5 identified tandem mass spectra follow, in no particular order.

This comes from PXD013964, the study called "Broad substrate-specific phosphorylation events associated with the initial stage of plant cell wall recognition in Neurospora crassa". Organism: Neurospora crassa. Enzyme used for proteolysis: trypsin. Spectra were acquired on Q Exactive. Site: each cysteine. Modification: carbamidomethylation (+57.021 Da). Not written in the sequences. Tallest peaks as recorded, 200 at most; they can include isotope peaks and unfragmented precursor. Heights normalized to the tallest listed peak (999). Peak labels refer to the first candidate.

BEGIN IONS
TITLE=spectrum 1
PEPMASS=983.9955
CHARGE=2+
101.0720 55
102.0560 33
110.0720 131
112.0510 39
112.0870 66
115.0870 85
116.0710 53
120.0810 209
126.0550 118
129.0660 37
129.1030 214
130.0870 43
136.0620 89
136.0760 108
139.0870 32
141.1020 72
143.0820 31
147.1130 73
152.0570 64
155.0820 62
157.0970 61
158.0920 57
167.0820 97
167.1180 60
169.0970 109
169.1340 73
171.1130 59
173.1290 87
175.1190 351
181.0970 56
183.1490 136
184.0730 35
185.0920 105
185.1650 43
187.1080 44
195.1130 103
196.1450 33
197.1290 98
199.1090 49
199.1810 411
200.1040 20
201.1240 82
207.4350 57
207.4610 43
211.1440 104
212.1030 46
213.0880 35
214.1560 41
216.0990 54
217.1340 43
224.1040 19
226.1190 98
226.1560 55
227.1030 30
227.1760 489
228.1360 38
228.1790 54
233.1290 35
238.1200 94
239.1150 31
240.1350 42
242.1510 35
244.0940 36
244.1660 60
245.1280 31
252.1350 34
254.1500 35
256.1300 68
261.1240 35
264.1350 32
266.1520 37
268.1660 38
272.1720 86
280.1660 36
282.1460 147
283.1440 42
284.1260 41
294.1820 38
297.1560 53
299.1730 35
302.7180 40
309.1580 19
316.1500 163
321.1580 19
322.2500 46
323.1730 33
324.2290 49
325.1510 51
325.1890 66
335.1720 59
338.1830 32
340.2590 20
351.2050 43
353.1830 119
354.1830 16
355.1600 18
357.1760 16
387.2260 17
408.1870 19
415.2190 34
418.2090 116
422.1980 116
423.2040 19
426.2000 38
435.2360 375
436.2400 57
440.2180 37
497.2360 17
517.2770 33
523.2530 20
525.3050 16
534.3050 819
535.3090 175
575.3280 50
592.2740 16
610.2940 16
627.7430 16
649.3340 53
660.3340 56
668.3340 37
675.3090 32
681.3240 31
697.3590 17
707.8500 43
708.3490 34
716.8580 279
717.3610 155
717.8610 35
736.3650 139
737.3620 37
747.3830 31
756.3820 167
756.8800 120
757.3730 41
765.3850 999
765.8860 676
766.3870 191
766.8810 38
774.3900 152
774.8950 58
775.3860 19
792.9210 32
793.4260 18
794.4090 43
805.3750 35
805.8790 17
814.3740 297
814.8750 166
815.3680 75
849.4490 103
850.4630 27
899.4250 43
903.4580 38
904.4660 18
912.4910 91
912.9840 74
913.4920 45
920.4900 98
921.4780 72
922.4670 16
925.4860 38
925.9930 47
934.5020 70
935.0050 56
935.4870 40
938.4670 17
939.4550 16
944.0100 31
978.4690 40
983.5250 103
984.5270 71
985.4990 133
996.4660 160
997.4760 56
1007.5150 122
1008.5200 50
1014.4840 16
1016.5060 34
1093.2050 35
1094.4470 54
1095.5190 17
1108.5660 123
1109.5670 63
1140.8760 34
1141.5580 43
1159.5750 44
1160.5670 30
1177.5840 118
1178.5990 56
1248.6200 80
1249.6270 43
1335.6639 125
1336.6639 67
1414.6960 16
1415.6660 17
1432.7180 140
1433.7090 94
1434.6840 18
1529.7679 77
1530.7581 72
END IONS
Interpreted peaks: 112.0870 imm. R-NH3, 136.0760 imm. Y, 157.0970 int. PS-CO, 158.0920 y1-NH3+, 167.0820 int. PS-H2O, 167.1180 int. PP-CO, 169.1340 int. VP-CO, 173.1290 int. LS-CO, 175.1190 y1+, 183.1490 int. LP-CO, 185.0920 int. PS, 195.1130 int. PP, 197.1290 int. VP, 199.1810 a2+, 201.1240 int. LS, 211.1440 int. LP, 227.1760 b2+, 228.1790 b2+ M+1, 233.1290 int. PY-CO, 238.1200 int. PSA-H2O, 256.1300 int. PSA, 261.1240 int. PY, 264.1350 int. PPS-H2O, 282.1460 int. PPS, 316.1500 int. LSD, 321.1580 y2-NH3+, 322.2500 b3-H2O+, 324.2290 int. LLP, 338.1830 y2+, 340.2590 b3+, 353.1830 int. PPSA, 354.1830 int. PPSA M+1, 415.2190 int. LSDV, 418.2090 y3-NH3+, 435.2360 y3+, 436.2400 y3+ M+1, 517.2770 y4-NH3+, 534.3050 y4+, 535.3090 y4+ M+1, 649.3340 y5+, 668.3340 y13-H3PO4++, 716.8580 y14-H3PO4++, 717.3610 y14-H3PO4++ M+1, 717.8610 y14-H3PO4++ M+2, 736.3650 y6+, 737.3620 y6+ M+1, 765.3850 y15-H3PO4++, 765.8860 y15-H3PO4++ M+1, 766.3870 y15-H3PO4++ M+2, 805.3750 y15-H2O++, 805.8790 y15-H2O++ M+1, 814.3740 y15++, 814.8750 y15++ M+1, 849.4490 y7+, 903.4580 y8-NH3+, 904.4660 y8-NH3+ M+1, 920.4900 y8+, 1007.5150 y9+, 1008.5200 y9+ M+1, 1108.5660 y10+, 1109.5670 y10+ M+1, 1177.5840 y11-H3PO4+, 1248.6200 y12-H3PO4+, 1249.6270 y12-H3PO4+ M+1, 1335.6639 y13-H3PO4+, 1336.6639 y13-H3PO4+ M+1, 1432.7180 y14-H3PO4+, 1433.7090 y14-H3PO4+ M+1, 1529.7679 y15-H3PO4+, 1530.7581 y15-H3PO4+ M+1
ID: LLLPPSAS[+79.9663]TSALSDVPYR
Probability: 90%
Other possibilities: LLLPPS[+79.9663]ASTSALSDVPYR (prob. 5%)
Same sequence; the site is what is uncertain.
Precursor mass error: -2.4 ppm

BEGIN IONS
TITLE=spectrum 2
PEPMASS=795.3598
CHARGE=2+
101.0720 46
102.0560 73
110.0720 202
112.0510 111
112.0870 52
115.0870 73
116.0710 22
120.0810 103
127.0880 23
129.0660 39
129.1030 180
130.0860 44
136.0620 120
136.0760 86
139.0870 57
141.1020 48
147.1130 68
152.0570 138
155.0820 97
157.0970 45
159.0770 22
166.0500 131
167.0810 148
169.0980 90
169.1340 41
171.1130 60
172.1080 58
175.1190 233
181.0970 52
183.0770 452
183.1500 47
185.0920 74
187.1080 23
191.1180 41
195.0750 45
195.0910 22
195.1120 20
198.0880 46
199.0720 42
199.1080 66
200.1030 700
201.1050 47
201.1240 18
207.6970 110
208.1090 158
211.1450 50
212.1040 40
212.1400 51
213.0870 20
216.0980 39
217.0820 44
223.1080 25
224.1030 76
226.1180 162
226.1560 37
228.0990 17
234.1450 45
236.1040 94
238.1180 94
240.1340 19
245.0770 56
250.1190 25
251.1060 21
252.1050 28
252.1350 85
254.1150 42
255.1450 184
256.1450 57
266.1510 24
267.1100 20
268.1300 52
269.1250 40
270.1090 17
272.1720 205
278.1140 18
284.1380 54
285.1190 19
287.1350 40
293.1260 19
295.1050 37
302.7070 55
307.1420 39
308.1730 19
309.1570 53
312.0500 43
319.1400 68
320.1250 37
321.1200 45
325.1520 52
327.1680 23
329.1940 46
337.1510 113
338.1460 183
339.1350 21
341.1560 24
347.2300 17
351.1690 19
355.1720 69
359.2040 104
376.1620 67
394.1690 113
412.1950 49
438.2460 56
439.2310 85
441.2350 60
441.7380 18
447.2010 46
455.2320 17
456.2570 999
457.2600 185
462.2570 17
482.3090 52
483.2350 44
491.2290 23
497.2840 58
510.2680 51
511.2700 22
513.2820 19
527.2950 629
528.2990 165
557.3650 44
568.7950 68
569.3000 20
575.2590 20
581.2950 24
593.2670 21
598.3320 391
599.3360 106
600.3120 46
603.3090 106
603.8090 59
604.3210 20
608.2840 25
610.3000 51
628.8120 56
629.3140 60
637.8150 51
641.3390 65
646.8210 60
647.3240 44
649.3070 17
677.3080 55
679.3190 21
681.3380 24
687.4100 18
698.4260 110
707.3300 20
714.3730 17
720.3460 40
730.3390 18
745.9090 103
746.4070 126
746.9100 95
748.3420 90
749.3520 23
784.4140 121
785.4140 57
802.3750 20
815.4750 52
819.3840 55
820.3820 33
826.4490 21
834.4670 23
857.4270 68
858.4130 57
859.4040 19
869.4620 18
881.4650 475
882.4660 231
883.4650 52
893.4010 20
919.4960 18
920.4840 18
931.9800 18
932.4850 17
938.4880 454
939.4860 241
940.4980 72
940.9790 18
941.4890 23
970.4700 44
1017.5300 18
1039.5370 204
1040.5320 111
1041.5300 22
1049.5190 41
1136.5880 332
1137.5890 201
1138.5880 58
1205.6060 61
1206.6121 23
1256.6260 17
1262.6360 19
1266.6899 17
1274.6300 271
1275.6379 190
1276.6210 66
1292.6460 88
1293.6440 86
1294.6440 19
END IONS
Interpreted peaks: 101.0720 imm. Q, 112.0870 imm. R-NH3, 127.0880 int. GP-CO, 141.1020 int. AP-CO, 155.0820 int. GP, 157.0970 int. PS-CO, 159.0770 int. TG, 167.0810 int. PS-H2O, 169.0980 int. AP, 171.1130 int. PT-CO, 172.1080 a2+, 175.1190 y1+, 181.0970 int. PT-H2O, 183.0770 b2-NH3+, 185.0920 int. PS, 198.0880 int. QS-H2O, 199.1080 int. PT, 200.1030 b2+, 201.1050 b2+ M+1, 216.0980 int. QS, 240.1340 int. AAP, 255.1450 y2-NH3+, 256.1450 int. PW-CO, 269.1250 b3-H2O+, 270.1090 b3-NH3+, 272.1720 y2+, 284.1380 int. PW, 287.1350 b3+, 327.1680 int. AAPS, 359.2040 y3+, 438.2460 y4-H2O+, 439.2310 y4-NH3+, 441.2350 y8++, 441.7380 y8++ M+1, 456.2570 y4+, 457.2600 y4+ M+1, 510.2680 y5-NH3+, 511.2700 y5-NH3+ M+1, 527.2950 y5+, 528.2990 y5+ M+1, 568.7950 y11++, 569.3000 y11++ M+1, 598.3320 y6+, 599.3360 y6+ M+1, 603.3090 y12-H3PO4++, 603.8090 y12-H3PO4++ M+1, 610.3000 int. PTGPWA, 646.8210 y13-H3PO4++, 647.3240 y13-H3PO4++ M+1, 784.4140 y7+, 785.4140 y7+ M+1, 881.4650 y8+, 882.4660 y8+ M+1, 883.4650 y8+ M+2, 920.4840 y9-H2O+, 938.4880 y9+, 939.4860 y9+ M+1, 1039.5370 y10+, 1040.5320 y10+ M+1, 1041.5300 y10+ M+2, 1136.5880 y11+, 1137.5890 y11+ M+1, 1138.5880 y11+ M+2, 1205.6060 y12-H3PO4+, 1206.6121 y12-H3PO4+ M+1, 1292.6460 y13-H3PO4+, 1293.6440 y13-H3PO4+ M+1, 1294.6440 y13-H3PO4+ M+2
ID: AQSS[+79.9663]PTGPWAAPSPR
Probability: 95%
Other possibilities: n/a
Precursor mass error: +1.0 ppm
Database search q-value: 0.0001

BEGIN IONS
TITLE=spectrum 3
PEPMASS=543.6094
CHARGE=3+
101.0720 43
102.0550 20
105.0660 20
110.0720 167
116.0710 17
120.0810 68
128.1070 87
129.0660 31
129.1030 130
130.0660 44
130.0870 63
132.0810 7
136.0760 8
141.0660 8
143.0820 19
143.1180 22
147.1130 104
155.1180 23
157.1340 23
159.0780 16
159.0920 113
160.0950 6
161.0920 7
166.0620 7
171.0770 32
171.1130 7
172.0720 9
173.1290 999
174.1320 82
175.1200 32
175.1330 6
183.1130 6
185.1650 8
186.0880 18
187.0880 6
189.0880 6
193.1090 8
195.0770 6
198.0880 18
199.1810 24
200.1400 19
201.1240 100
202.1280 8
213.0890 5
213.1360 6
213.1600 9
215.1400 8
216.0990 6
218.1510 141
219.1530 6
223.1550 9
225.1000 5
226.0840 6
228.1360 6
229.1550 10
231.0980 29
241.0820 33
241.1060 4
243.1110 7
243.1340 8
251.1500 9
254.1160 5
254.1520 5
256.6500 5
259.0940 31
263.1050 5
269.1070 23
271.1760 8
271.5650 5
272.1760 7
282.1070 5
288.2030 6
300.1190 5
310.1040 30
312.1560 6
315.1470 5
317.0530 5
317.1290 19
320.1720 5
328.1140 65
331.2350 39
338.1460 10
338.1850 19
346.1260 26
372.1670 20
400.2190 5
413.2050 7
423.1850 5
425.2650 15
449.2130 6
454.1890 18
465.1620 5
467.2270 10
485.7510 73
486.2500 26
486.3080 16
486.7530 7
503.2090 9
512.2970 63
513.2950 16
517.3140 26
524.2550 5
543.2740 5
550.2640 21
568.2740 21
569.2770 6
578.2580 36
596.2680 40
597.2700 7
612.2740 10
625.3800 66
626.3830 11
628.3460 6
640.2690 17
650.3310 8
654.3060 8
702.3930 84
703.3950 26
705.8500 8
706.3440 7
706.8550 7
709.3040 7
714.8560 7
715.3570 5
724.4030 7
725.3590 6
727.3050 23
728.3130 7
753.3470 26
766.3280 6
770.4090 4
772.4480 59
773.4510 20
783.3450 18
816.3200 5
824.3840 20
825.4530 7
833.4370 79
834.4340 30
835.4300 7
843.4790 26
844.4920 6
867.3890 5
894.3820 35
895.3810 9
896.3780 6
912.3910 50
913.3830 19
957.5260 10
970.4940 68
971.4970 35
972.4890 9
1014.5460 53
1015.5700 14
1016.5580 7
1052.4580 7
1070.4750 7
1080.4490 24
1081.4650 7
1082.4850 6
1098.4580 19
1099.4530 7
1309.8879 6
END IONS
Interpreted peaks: 101.0720 imm. Q, 102.0550 imm. E, 110.0720 imm. H, 129.1030 y1-H2O+, 130.0870 y1-NH3+, 147.1130 y1+, 159.0920 imm. W, 160.0950 imm. W M+1, 173.1290 a2+, 174.1320 a2+ M+1, 175.1330 a2+ M+2, 183.1130 b2-H2O+, 186.0880 int. GQ, 200.1400 y2-H2O+, 201.1240 b2+, 202.1280 b2+ M+1, 215.1400 int. IE-CO, 218.1510 y2+, 219.1530 y2+ M+1, 223.1550 int. IH-CO, 231.0980 int. EE-CO, 241.0820 int. EE-H2O, 243.1340 int. IE, 251.1500 int. IH, 259.0940 int. EE, 269.1070 int. HM, 312.1560 b3-H2O+, 315.1470 int. QW, 317.1290 int. MGQ, 320.1720 int. SIH-H2O, 328.1140 int. EES-H2O, 331.2350 y3+, 338.1850 int. SIH, 346.1260 int. EES, 372.1670 int. GQW, 454.1890 int. HMGQ, 467.2270 int. ESIH, 485.7510 y8++, 486.2500 y8++ M+1, 486.7530 y8++ M+2, 503.2090 int. MGQW, 517.3140 y4+, 628.3460 y5-NH3+, 650.3310 y11++, 702.3930 y6+, 703.3950 y6+ M+1, 705.8500 y12-H2O++, 714.8560 y12++, 715.3570 y12++ M+1, 833.4370 y7+, 834.4340 y7+ M+1, 835.4300 y7+ M+2, 970.4940 y8+, 971.4970 y8+ M+1
ID: SIEESIHMGQWLAK
Probability: 99%
Other possibilities: n/a
Precursor mass error: +2.2 ppm
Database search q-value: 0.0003

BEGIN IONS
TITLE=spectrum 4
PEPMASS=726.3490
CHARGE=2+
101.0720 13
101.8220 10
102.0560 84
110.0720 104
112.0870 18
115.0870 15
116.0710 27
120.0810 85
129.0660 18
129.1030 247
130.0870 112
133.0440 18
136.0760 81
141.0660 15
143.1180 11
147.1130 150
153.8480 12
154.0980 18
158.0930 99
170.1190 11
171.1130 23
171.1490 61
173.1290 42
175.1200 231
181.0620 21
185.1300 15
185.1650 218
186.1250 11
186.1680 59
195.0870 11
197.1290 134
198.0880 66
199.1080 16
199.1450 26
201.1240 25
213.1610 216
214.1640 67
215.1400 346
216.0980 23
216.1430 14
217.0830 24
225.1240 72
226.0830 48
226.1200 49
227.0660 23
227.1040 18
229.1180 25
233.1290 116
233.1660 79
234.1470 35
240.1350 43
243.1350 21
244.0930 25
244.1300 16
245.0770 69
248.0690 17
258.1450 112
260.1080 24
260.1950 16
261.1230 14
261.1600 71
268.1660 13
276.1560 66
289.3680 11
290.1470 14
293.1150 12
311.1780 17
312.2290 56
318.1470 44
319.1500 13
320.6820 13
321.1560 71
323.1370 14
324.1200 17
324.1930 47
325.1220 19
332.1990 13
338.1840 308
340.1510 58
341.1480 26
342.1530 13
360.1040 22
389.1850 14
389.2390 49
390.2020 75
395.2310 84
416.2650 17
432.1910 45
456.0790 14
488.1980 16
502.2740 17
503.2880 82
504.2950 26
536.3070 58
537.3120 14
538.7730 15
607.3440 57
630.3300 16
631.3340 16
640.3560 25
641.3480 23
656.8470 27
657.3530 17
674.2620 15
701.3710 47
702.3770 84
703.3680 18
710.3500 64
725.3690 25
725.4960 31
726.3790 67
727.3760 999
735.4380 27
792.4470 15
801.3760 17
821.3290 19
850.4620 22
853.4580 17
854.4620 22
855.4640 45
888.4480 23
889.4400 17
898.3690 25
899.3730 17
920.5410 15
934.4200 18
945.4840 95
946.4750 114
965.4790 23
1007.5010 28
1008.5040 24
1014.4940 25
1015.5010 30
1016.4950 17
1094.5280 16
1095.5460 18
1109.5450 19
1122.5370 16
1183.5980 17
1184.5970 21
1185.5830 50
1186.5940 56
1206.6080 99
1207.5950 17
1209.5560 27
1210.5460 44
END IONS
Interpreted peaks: 102.0560 a1+, 120.0810 imm. F, 129.1030 y1-H2O+, 130.0870 y1-NH3+, 147.1130 y1+, 215.1400 a2+, 216.1430 a2+ M+1, 225.1240 b2-H2O+, 243.1350 b2+, 258.1450 y2-H2O+, 276.1560 y2+, 332.1990 int. AFL, 340.1510 b3-H2O+, 360.1040 int. DED, 389.2390 y3+, 390.2020 int. FLE, 488.1980 int. EDDK, 536.3070 y4+, 537.3120 y4+ M+1, 538.7730 y9-H2O++, 607.3440 y5+, 735.4380 y6+, 850.4620 y7+, 898.3690 b8-H2O+, 899.3730 b8-H2O+ M+1, 965.4790 y8+, 1094.5280 y9+, 1209.5560 y10+
ID: ELDEDDKAFLEK
Probability: 99%
Other possibilities: n/a
Precursor mass error: +0.5 ppm
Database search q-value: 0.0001

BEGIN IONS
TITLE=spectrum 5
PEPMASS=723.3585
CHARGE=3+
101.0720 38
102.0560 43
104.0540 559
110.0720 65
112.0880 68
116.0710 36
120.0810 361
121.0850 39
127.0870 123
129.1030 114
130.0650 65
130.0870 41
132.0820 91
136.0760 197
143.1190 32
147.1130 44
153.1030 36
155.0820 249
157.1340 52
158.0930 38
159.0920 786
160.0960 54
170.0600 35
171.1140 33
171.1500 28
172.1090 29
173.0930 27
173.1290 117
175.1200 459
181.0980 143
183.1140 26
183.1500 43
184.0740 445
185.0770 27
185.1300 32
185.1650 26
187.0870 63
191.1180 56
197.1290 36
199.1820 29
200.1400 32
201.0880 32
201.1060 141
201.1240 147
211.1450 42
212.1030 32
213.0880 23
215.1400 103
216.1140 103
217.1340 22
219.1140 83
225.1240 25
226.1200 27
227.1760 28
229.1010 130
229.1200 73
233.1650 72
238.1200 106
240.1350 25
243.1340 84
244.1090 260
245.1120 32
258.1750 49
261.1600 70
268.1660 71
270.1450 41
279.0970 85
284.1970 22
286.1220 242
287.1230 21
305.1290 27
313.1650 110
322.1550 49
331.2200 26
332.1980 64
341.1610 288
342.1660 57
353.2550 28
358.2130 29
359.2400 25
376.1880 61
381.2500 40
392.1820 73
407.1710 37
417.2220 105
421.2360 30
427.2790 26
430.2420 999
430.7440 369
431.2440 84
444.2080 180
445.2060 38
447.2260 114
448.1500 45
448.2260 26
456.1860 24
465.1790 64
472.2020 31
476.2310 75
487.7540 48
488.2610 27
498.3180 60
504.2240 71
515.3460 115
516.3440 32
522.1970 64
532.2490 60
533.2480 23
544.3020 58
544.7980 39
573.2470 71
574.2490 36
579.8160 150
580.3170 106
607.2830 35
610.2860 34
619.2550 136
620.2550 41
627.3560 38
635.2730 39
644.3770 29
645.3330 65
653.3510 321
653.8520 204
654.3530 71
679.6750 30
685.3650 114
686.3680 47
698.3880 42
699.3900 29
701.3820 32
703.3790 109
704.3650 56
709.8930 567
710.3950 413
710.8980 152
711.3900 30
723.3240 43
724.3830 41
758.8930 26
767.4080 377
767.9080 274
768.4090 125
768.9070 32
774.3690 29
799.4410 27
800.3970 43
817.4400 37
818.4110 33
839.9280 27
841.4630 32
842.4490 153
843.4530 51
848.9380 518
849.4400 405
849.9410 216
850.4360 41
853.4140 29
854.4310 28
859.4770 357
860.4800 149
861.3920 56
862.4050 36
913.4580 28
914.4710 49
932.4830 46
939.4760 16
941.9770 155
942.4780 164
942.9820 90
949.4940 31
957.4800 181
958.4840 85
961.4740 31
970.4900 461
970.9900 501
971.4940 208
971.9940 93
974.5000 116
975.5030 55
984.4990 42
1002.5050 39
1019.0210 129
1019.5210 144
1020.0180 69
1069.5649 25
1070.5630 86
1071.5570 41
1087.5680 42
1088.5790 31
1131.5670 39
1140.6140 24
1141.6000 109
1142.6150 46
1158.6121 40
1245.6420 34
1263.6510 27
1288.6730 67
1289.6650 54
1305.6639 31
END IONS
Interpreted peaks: 102.0560 imm. E, 104.0540 imm. M, 112.0880 imm. R-NH3, 120.0810 imm. F, 121.0850 imm. F M+1, 127.0870 int. PG-CO, 136.0760 imm. Y, 155.0820 int. PG, 157.1340 int. AI-CO, 158.0930 y1-NH3+, 159.0920 imm. W, 160.0960 imm. W M+1, 173.0930 int. AE-CO, 175.1200 y1+, 185.1300 int. AI, 191.1180 int. FA-CO, 201.0880 int. AE, 201.1060 a2+, 201.1240 int. DI-CO, 216.1140 int. GW-CO, 219.1140 int. FA, 229.1010 b2+, 229.1200 int. DI, 233.1650 int. IF-CO, 244.1090 int. GW, 245.1120 int. GW M+1, 258.1750 y4++, 261.1600 int. IF, 279.0970 int. YD, 286.1220 b3+, 287.1230 b3+ M+1, 331.2200 y2+, 332.1980 int. IFA, 341.1610 int. PGW, 342.1660 int. PGW M+1, 358.2130 y6++, 376.1880 int. DIF, 392.1820 int. YDI, 407.1710 int. GWY, 421.2360 y8-H2O++, 427.2790 y3-NH3+, 430.2420 y8++, 430.7440 y8++ M+1, 431.2440 y8++ M+2, 444.2080 a4+, 447.2260 int. DIFA, 448.2260 int. DIFA M+1, 465.1790 int. WYD, 472.2020 b4+, 487.7540 y9++, 498.3180 y4-NH3+, 504.2240 int. PGWY, 515.3460 y4+, 522.1970 int. GWYD, 544.3020 y10++, 579.8160 y11++, 580.3170 y11++ M+1, 619.2550 int. PGWYD, 620.2550 int. PGWYD M+1, 627.3560 y5-NH3+, 635.2730 b5+, 653.3510 y12++, 653.8520 y12++ M+1, 654.3530 y12++ M+2, 679.6750 y18+++, 698.3880 y6-NH3+, 699.3900 y6-NH3+ M+1, 701.3820 y13-NH3++, 709.8930 y13++, 710.3950 y13++ M+1, 710.8980 y13++ M+2, 758.8930 y14-NH3++, 767.4080 y14++, 767.9080 y14++ M+1, 768.4090 y14++ M+2, 768.9070 y14++ M+3, 839.9280 y15-H2O++, 841.4630 y8-H2O+, 842.4490 y8-NH3+, 843.4530 y8-NH3+ M+1, 848.9380 y15++, 849.4400 y15++ M+1, 849.9410 y15++ M+2, 850.4360 y15++ M+3, 859.4770 y8+, 860.4800 y8+ M+1, 941.9770 y16++, 942.4780 y16++ M+1, 942.9820 y16++ M+2, 957.4800 y9-NH3+, 958.4840 y9-NH3+ M+1, 961.4740 y17-H2O++, 970.4900 y17++, 970.9900 y17++ M+1, 971.4940 y17++ M+2, 971.9940 y17++ M+3, 974.5000 y9+, 975.5030 y9+ M+1, 1019.0210 y18++, 1019.5210 y18++ M+1, 1020.0180 y18++ M+2, 1070.5630 y10-NH3+, 1071.5570 y10-NH3+ M+1, 1140.6140 y11-H2O+, 1141.6000 y11-NH3+, 1158.6121 y11+, 1288.6730 y12-NH3+, 1289.6650 y12-NH3+ M+1
ID: MPGWYDIFAIDGSAEALRR
Probability: 99%
Other possibilities: n/a
Precursor mass error: +0.7 ppm
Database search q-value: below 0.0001